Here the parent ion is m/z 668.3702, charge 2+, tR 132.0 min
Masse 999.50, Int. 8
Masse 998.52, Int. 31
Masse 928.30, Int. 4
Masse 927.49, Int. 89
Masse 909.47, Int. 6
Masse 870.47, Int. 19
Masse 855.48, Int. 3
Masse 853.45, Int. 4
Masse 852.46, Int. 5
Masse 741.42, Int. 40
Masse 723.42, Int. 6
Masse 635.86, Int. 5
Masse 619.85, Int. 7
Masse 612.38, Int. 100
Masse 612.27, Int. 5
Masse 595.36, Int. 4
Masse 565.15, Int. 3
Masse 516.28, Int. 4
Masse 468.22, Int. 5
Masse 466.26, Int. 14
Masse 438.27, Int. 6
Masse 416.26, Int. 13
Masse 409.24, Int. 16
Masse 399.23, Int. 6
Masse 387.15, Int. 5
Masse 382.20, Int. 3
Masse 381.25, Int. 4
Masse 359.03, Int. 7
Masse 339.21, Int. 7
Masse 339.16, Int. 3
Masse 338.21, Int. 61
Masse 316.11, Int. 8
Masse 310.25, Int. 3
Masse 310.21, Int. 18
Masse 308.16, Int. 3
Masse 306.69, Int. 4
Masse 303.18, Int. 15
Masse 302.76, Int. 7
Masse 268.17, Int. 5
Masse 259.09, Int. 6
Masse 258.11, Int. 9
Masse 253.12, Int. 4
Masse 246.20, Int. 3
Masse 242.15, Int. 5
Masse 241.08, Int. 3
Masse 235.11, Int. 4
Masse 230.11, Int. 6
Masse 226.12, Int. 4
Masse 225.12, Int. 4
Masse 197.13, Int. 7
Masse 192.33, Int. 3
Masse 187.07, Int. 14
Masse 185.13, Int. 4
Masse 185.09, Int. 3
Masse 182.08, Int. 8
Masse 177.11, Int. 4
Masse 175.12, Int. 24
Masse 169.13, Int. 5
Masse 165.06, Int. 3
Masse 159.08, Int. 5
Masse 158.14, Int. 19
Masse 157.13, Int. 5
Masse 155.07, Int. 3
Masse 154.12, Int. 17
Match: [Gln->pyro-Glu]-QLLAGEEPVLQR
Match confidence: 99%
Could also be: none found
Monoisotopic mass: 1334.7194 Da
Cleavages seen: 9 of 11
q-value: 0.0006
From protein: Uncharacterized protein (CHLRE_02g107400v5, A0A2K3E2R4)
Peak identities:
Masse 999.50, Int. 8 ?
Masse 998.52, Int. 31 y9
Masse 928.30, Int. 4 ?
Masse 927.49, Int. 89 y8
Masse 909.47, Int. 6 y8-18
Masse 870.47, Int. 19 y7
Masse 855.48, Int. 3 ?
Masse 853.45, Int. 4 ?
Masse 852.46, Int. 5 y7-18
Masse 741.42, Int. 40 y6
Masse 723.42, Int. 6 y6-18
Masse 635.86, Int. 5 ?
Masse 619.85, Int. 7 ?
Masse 612.38, Int. 100 y5
Masse 612.27, Int. 5 ?
Masse 595.36, Int. 4 y5-17
Masse 565.15, Int. 3 ?
Masse 516.28, Int. 4 ?
Masse 468.22, Int. 5 ?
Masse 466.26, Int. 14 b5
Masse 438.27, Int. 6 a5
Masse 416.26, Int. 13 y3
Masse 409.24, Int. 16 b4
Masse 399.23, Int. 6 y3-17
Masse 387.15, Int. 5 int(AGEE)
Masse 382.20, Int. 3 ?
Masse 381.25, Int. 4 a4
Masse 359.03, Int. 7 ?
Masse 339.21, Int. 7 ?
Masse 339.16, Int. 3 ?
Masse 338.21, Int. 61 b3
Masse 316.11, Int. 8 int(GEE)
Masse 310.25, Int. 3 ?
Masse 310.21, Int. 18 a3
Masse 308.16, Int. 3 ?
Masse 306.69, Int. 4 ?
Masse 303.18, Int. 15 y2
Masse 302.76, Int. 7 ?
Masse 268.17, Int. 5 ?
Masse 259.09, Int. 6 int(EE)
Masse 258.11, Int. 9 int(AGE)
Masse 253.12, Int. 4 ?
Masse 246.20, Int. 3 ?
Masse 242.15, Int. 5 int(LQ)
Masse 241.08, Int. 3 int(EE-18)
Masse 235.11, Int. 4 ?
Masse 230.11, Int. 6 ?
Masse 226.12, Int. 4 ?
Masse 225.12, Int. 4 b2
Masse 197.13, Int. 7 a2
Masse 192.33, Int. 3 ?
Masse 187.07, Int. 14 int(GE)
Masse 185.13, Int. 4 int(LA)
Masse 185.09, Int. 3 ?
Masse 182.08, Int. 8 ?
Masse 177.11, Int. 4 ?
Masse 175.12, Int. 24 y1
Masse 169.13, Int. 5 ?
Masse 165.06, Int. 3 ?
Masse 159.08, Int. 5 int(GE-28)
Masse 158.14, Int. 19 ?
Masse 157.13, Int. 5 int(LA-28)
Masse 155.07, Int. 3 ?
Masse 154.12, Int. 17 ?

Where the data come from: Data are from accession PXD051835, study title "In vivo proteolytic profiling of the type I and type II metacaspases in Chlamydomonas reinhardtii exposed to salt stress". The sample is from Chlamydomonas reinhardtii. Experimental condition: material: cells; extract: N-terminal peptides enriched by strong cation exchange; mix: wild type (light label) and metacaspase mutant (heavy label). Protein digestion was performed with trypsin. Setup: Q Exactive HF, HCD.